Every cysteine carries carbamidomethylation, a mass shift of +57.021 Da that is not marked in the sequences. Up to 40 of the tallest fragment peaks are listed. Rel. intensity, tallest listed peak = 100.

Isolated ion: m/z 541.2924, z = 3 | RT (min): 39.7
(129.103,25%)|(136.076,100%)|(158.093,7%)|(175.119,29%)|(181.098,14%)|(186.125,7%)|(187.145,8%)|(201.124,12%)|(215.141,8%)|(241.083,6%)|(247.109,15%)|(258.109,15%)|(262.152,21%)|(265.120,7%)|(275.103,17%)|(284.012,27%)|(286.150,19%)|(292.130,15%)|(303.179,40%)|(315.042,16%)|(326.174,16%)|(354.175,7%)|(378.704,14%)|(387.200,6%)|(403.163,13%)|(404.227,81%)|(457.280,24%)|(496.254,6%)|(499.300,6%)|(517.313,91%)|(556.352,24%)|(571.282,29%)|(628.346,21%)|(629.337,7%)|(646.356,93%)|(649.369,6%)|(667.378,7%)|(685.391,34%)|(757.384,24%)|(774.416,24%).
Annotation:
Imm-Y 136.076
y6 646.356
y5 517.313
y4 404.227
y3 303.179
b7 685.391
y1 175.119
b5 457.280
b6 556.352
y7 774.416
y7-NH3 757.384
y6-H2O 628.346
y3-NH3 286.150
internal-YQ 292.130
internal-QE 258.109
y7-H2O(2+) 378.704
internal-TL 215.141
internal-TL-CO 187.145
y1-NH3 158.093
internal-GK 186.125
b7-H2O 667.378
y5-H2O 499.300
y4-NH3 387.200
Call: GGKTLVEYQELTGAR, 0.99
Modified residues: none
Formula: C70H116N20O24
Order not fixed by the main ion series: G1-L5, G13-A14

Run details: The sample analysed here came from Homo sapiens. Digestion of the proteins employed trypsin. The fragments were produced by HCD.